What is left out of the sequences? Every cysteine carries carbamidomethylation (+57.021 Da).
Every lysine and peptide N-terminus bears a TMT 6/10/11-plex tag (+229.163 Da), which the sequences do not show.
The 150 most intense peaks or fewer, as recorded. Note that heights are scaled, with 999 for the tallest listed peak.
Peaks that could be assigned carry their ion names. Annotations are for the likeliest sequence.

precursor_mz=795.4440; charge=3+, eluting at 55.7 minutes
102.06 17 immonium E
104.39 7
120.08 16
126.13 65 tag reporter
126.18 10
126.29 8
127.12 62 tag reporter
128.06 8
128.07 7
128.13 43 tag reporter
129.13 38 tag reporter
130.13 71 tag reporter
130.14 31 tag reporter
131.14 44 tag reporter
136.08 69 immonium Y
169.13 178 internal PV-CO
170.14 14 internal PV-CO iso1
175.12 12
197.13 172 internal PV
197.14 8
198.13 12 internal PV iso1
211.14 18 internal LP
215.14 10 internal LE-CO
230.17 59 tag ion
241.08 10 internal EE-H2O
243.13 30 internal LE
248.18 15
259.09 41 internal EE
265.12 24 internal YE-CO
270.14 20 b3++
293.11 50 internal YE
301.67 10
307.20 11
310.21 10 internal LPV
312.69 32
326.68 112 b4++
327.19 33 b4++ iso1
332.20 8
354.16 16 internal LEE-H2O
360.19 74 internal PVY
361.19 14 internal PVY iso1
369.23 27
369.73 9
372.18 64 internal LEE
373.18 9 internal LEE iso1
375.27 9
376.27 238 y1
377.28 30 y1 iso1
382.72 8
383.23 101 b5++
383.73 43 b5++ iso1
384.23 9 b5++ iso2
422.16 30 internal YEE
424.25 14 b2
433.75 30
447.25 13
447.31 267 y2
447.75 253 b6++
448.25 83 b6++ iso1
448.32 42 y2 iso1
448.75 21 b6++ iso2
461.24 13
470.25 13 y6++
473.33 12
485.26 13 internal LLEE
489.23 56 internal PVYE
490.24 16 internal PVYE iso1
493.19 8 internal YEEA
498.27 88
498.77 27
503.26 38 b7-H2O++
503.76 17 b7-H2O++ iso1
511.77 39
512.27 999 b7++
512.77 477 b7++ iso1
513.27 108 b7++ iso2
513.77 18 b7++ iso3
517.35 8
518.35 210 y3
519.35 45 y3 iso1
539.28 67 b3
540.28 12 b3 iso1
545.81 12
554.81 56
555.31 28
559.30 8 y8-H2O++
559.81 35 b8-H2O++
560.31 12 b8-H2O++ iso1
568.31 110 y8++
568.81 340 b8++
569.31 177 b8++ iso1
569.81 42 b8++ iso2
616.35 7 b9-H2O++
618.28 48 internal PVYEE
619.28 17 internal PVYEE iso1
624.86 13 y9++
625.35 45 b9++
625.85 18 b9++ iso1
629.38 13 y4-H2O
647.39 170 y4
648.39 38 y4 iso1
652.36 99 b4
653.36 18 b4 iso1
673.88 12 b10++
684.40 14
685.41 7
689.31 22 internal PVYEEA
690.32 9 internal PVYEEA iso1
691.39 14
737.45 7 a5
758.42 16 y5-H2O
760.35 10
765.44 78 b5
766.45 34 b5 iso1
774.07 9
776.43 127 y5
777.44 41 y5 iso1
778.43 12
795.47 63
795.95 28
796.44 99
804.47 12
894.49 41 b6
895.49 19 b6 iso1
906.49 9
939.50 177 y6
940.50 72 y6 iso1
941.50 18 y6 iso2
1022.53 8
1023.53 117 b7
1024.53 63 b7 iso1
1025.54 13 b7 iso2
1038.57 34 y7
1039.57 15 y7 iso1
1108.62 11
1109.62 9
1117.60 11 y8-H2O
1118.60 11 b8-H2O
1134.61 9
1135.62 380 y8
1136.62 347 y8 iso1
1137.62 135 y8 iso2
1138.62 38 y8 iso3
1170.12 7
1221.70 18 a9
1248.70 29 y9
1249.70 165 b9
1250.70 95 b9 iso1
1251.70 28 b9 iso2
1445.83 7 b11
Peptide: GHDLLEELLPVYEEAAK
Confidence: 99%
Next best: none in contention
Chemical formula: C103[13C]8H176N22[15N]2O33
Monoisotopic mass: 2383.3041 Da
Error: +2.6 ppm
Intensity explained: 90%
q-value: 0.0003
Order not fixed by the main ion series: G1-H2

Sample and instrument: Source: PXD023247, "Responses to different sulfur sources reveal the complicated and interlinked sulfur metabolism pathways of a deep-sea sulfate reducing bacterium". Sample organism: Oceanidesulfovibrio marinus. Conditions of this sample: run type: fraction series; strain: CS1; material: cells. The digesting enzyme was trypsin. MS instrument: Q Exactive Plus | fragmentation: HCD.